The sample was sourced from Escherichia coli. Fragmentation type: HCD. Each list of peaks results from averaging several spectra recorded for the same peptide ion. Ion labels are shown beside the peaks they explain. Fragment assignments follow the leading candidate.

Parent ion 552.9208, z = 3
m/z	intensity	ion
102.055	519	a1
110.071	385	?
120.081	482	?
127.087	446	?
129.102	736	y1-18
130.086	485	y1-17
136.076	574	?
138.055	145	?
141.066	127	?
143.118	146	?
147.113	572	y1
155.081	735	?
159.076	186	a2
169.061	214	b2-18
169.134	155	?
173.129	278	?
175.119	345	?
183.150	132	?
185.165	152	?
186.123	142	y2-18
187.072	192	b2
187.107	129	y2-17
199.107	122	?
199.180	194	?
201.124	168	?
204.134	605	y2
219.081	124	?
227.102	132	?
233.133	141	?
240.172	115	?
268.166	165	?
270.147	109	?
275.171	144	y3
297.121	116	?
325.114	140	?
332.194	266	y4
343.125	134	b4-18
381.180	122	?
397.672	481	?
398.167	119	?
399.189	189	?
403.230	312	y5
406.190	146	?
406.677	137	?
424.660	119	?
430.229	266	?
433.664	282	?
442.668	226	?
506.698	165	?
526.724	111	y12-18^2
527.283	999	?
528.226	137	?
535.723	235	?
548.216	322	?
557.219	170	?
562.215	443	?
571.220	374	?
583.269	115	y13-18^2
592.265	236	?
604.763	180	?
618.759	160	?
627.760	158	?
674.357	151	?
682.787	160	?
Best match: EGSSLLGSDAGELAGAGK with a potassium ion in place of a proton (+37.956 Da); the site is not settled
Assignment confidence: fairly confident
Protein match: 4-hydroxy-tetrahydrodipicolinate reductase (dapB, P04036)
Organism: Escherichia coli